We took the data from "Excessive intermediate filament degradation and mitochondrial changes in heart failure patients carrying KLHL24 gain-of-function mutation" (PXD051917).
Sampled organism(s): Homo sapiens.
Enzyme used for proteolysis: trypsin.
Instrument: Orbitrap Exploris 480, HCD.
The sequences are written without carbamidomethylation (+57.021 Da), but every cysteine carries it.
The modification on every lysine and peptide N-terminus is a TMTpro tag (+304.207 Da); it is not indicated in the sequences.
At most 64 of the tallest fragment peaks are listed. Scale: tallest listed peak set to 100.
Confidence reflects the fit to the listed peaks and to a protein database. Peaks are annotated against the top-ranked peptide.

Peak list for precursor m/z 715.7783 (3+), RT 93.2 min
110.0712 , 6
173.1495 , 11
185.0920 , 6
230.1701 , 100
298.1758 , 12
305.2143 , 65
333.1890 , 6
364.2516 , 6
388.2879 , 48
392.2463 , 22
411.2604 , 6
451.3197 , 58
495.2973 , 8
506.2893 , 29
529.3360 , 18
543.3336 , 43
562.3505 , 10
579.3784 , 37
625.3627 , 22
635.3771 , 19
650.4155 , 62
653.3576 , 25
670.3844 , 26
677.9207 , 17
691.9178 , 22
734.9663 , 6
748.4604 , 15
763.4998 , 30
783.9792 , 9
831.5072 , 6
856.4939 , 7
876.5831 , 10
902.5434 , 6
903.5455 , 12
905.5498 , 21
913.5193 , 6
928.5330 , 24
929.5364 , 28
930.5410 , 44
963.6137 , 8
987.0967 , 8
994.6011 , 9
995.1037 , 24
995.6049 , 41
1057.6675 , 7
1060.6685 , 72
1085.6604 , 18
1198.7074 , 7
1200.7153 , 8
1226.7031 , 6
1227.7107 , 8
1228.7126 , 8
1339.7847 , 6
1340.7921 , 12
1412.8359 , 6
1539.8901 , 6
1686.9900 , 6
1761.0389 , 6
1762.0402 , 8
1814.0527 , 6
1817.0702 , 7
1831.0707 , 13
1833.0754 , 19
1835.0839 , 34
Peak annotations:
185.09 → int. PS
298.18 → int. PSL
305.21 → tag ion
364.25 → a1
392.25 → b1
411.26 → int. PSLL
451.32 → y1
506.29 → b2
543.33 → b4^2
562.35 → y2-NH3
579.38 → y2
625.36 → a3
635.38 → b6^2
650.42 → y3
653.36 → b3
691.92 → b7^2
748.46 → b8^2
763.50 → y4
783.98 → b9^2
876.58 → y5
963.61 → y6
1057.67 → a4
1060.67 → y7
1085.66 → b4
Candidates:
- SNFKPSLLAQK [0.99]
Bonds covered: 10 of 10 | From protein: AP-2 complex subunit mu (AP2M1, Q96CW1) | Protein positions: 309-319